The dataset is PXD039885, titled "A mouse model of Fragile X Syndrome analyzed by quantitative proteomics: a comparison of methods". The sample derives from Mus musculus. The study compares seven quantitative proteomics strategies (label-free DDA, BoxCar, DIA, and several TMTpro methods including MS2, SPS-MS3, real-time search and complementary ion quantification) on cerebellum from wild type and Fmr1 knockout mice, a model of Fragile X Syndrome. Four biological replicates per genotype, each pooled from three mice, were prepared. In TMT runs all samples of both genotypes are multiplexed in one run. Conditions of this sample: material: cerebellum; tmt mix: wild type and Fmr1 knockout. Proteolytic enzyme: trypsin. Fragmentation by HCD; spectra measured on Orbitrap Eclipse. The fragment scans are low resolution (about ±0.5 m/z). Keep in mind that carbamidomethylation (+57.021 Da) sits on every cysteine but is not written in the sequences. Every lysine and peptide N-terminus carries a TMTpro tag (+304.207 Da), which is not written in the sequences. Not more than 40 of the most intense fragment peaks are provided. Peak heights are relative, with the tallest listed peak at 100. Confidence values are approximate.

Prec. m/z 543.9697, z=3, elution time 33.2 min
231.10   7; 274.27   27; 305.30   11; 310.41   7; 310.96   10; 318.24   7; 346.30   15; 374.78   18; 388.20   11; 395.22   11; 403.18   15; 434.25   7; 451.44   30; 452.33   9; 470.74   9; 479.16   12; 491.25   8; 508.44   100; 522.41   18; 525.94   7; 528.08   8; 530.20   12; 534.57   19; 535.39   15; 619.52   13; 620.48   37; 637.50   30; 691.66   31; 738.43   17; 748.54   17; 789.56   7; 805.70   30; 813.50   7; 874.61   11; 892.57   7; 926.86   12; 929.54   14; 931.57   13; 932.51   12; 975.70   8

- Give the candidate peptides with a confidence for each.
  SVEAGGSTEGK, probability 0.99

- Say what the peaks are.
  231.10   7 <?>; 274.27   27 <?>; 305.30   11 <?>; 310.41   7 <?>; 310.96   10 <?>; 318.24   7 <?>; 346.30   15 <b4^2>; 374.78   18 <b5^2>; 388.20   11 <?>; 395.22   11 <?>; 403.18   15 <b6^2>; 434.25   7 <?>; 451.44   30 <y1>; 452.33   9 <y1+i>; 470.74   9 <y7^2>; 479.16   12 <?>; 491.25   8 <?>; 508.44   100 <y2>; 522.41   18 <?>; 525.94   7 <?>; 528.08   8 <?>; 530.20   12 <?>; 534.57   19 <?>; 535.39   15 <?>; 619.52   13 <y3-18>; 620.48   37 <b3>; 637.50   30 <y3>; 691.66   31 <b4>; 738.43   17 <y4>; 748.54   17 <b5>; 789.56   7 <?>; 805.70   30 <?>; 813.50   7 <?>; 874.61   11 <b7-18>; 892.57   7 <b7>; 926.86   12 <?>; 929.54   14 <?>; 931.57   13 <?>; 932.51   12 <?>; 975.70   8 <b8-18>

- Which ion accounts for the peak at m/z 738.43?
  It is y4 at m/z 738.43: the last 4 residues (TEGK), charge 1+.

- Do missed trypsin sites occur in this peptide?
  No missed sites.

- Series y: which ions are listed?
  y1, y2, y3, y4 and y7.

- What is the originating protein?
  Solute carrier family 23 member 2 (Slc23a2, Q9EPR4), residues 12 to 22.